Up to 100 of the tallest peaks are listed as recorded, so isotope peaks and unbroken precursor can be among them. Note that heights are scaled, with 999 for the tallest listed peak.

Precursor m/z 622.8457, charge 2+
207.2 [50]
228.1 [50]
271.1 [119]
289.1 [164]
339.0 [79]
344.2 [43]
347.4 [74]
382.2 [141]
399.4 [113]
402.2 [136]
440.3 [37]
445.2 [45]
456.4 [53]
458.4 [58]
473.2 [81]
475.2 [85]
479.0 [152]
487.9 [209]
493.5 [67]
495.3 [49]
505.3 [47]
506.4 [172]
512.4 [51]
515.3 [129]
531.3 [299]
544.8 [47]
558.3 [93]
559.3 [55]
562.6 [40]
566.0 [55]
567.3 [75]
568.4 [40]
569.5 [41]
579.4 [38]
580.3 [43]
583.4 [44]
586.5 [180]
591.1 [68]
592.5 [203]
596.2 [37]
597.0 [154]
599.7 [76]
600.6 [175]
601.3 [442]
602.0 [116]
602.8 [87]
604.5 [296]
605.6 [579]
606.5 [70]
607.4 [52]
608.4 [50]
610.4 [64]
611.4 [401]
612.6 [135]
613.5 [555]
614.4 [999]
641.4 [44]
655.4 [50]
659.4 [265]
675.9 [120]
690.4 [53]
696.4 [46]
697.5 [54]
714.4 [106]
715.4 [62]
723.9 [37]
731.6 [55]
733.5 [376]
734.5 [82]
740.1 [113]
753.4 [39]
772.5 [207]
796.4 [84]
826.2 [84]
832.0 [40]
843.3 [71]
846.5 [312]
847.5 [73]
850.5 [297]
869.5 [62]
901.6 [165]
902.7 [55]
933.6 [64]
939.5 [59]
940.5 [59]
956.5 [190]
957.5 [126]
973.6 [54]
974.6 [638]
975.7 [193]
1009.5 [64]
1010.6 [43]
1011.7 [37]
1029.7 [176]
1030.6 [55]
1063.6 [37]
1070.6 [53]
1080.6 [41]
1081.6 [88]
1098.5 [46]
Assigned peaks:
- y_8, 974.6
- prec-H2O^2+, 613.5
- y_6, 733.5
- y_7, 846.5
- y_8^2+, 487.9
- y_8 iso1, 975.7
- y_8-H2O, 956.5
- b_8^2+, 506.4
- b_3-NH3, 382.2
- y_8-H2O iso1, 957.5
- b_2, 271.1
- b_3, 399.4
- b_9-NH3, 1081.6
- b_6, 796.4
- y_6 iso1, 734.5
- y_7 iso1, 847.5
- b_4, 512.4
- b_4-NH3, 495.3
- b_9, 1098.5
- y_3-H2O, 344.2
- b_9-H2O, 1080.6
- y_5-NH3, 579.4
Putative peptide: [Acetyl]-MPKIHFSKSK
Match confidence: 0.65
Other possibilities: [Acetyl]-MPKHIFSKSK 0.10; something unlisted 0.25
The peaks leave doubt about the order of one residue pair.

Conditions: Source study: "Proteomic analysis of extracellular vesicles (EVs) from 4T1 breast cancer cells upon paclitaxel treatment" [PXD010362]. The sample was obtained from Mus musculus. Spectra were acquired on LTQ Orbitrap Elite. MS2 resolution: low (0.5 m/z tolerance).